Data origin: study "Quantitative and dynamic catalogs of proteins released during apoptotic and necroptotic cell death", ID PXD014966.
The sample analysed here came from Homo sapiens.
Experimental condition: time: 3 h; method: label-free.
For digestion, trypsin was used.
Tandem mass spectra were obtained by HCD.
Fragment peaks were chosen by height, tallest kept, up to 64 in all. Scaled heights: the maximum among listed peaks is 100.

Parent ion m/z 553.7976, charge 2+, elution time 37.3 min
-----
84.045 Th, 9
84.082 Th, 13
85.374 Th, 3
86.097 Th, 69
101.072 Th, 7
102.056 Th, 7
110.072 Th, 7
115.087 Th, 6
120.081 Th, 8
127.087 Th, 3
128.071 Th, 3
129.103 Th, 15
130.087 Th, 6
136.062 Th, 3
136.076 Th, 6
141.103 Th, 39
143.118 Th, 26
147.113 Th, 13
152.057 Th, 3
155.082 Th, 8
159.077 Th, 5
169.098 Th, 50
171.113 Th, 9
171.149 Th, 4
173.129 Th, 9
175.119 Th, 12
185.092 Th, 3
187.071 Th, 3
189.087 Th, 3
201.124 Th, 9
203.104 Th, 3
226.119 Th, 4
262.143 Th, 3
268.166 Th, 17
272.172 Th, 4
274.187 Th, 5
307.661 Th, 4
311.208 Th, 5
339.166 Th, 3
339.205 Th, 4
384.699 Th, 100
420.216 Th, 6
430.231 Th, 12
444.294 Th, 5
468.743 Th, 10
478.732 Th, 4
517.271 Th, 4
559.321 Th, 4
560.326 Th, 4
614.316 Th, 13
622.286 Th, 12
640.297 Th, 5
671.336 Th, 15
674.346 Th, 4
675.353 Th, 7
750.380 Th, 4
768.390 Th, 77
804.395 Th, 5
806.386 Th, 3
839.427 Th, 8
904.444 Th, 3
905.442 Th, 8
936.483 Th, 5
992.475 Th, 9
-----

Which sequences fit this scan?
1. GLPAPGPSPADK (very high)

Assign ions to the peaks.
immonium K-NH3 84.082 | immonium L/I 86.097 | int(PG-CO) 127.087 | y1-H2O 129.103 | y1-NH3 130.087 | int(PA-CO) 141.103 | a2 143.118 | y1 147.113 | int(PG) 155.082 | int(AD-CO) 159.077 | int(PA) 169.098 | b2 171.113 | int(PS) 185.092 | int(AD) 187.071 | int(APG) 226.119 | y2 262.143 | b3 268.166 | y6++ 307.661 | a4 311.208 | int(PGPS) 339.166 | b4 339.205 | y8++ 384.699 | y9++ 420.216 | y4 430.231 | y10++ 468.743 | y6 614.316 | y7 671.336 | y8-H2O 750.380 | y8 768.390 | y9 839.427 | y10 936.483

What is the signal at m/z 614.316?
The ion y6 gives the peak at m/z 614.316; it corresponds to the last 6 residues (PSPADK), charge 1+.

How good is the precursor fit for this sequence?
The error is +3.5 ppm, given a calculated m/z of 553.7957.

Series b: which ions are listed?
b2, b3 and b4.

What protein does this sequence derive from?
Actin nucleation-promoting factor WAS (WAS, P42768), residues 214 to 225.